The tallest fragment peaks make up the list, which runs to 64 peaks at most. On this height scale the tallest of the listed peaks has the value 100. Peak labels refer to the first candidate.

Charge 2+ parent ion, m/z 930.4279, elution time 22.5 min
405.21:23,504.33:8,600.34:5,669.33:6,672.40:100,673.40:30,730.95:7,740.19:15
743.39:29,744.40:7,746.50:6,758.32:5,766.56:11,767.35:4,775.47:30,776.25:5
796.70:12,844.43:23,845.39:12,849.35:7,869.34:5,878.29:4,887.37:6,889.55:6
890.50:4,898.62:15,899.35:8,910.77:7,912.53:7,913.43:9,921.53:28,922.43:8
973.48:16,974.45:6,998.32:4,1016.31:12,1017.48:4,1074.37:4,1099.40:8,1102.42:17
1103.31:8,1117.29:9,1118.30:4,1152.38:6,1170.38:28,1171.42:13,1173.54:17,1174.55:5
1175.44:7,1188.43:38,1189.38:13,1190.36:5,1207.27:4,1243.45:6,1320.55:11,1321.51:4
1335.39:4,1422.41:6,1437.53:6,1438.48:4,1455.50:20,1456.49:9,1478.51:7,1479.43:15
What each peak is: y3 (405.21); y4 (504.33); b6-H2O (669.33); y6 (672.40); y6 13C (673.40); b7-H2O (740.19); y7 (743.39); y7 13C (744.40); b7 (758.32); y15-H2O++ (766.56); y15++ (775.47); y8 (844.43); y8 13C (845.39); b8-H2O (869.34); b8 (887.37); prec-H2O++ (921.53); y9 (973.48); y9 13C (974.45); b9-H2O (998.32); b9 (1016.31); b9 13C (1017.48); b10-H2O (1099.40); y10 (1102.42); y10 13C (1103.31); b10 (1117.29); b10 13C (1118.30); b11-H2O (1170.38); b11-H2O 13C (1171.42); y11 (1173.54); y11 13C (1174.55); b11 (1188.43); b11 13C (1189.38); y12 (1320.55); y12 13C (1321.51); b14-H2O (1437.53); b14-H2O 13C (1438.48); b14 (1455.50); b14 13C (1456.49); y14 (1478.51)
What it could be:
1) YFAGTM(ox)AEETAPAVTER (confidence 0.99)
Modified residues: oxidation on M6
Error: +0.3 ppm
Matched intensity: 78%
Cleavages seen: 11 of 16
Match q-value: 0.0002
Source protein: Regucalcin (RGN, A0A3Q2HW82)
Location: 113-129
Taxon: Equus caballus
Stretches of unproven order: Y1-F2, G4-T5, P12-A13, T15-R17

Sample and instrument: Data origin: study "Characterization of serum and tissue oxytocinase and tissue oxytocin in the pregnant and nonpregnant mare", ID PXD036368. Source organism: Equus caballus. Protease: trypsin. Spectrometer: Orbitrap Fusion. Fragments were measured at unit resolution, so match them within 0.5 m/z.